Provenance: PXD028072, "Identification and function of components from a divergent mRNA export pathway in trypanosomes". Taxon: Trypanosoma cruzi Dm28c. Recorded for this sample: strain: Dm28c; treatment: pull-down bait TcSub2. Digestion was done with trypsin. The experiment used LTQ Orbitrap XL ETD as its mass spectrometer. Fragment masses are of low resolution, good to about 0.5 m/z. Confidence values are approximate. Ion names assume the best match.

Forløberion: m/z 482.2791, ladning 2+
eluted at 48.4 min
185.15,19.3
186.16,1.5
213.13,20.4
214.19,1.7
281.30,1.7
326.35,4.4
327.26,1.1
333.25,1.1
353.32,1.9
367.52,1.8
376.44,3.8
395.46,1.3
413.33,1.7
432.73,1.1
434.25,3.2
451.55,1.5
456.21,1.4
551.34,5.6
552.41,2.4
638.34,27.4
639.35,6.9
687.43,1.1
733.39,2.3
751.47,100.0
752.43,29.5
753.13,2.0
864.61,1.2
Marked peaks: [(333.25, "y_3"), (551.34, "y_5"), (638.34, "y_6"), (751.47, "y_7"), (376.44, "y_7²⁺"), (213.13, "b_2"), (326.35, "b_3"), (413.33, "b_4"), (733.39, "y_7-H2O"), (185.15, "a_2"), (552.41, "y_5+i"), (639.35, "y_6+i"), (752.43, "y_7+i")]
Best hit: VILSAFS[Formyl]AK
Confidence: good
Mass error: -0.0 ppm | Neutral mass: 962.544 Da